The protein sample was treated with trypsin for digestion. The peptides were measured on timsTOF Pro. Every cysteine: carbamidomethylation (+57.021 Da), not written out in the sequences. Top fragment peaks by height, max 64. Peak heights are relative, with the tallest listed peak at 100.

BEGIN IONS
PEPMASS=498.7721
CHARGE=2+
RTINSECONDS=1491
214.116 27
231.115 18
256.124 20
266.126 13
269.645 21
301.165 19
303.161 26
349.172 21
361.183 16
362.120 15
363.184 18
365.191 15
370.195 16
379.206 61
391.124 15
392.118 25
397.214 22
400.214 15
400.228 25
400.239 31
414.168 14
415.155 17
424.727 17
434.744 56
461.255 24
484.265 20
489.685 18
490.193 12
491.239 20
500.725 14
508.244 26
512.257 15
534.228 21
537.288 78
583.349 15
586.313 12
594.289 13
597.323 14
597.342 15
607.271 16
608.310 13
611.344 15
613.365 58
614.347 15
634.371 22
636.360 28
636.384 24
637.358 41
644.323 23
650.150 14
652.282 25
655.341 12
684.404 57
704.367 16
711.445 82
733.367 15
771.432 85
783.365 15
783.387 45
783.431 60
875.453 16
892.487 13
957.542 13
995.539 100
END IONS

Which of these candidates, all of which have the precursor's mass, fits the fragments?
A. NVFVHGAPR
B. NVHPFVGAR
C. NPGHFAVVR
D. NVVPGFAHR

Answer: A (NVFVHGAPR). In terms of matched b and y ions, the counts are 8 for A, 2 for B, 0 for C and 2 for D.

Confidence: 98%
Fragment matches: [(214.116, "b(2)"), (361.183, "b(3)"), (363.184, "b(7)^2+"), (400.228, "y(4)"), (537.288, "y(5)"), (597.323, "b(5)"), (636.360, "y(6)"), (783.431, "y(7)")]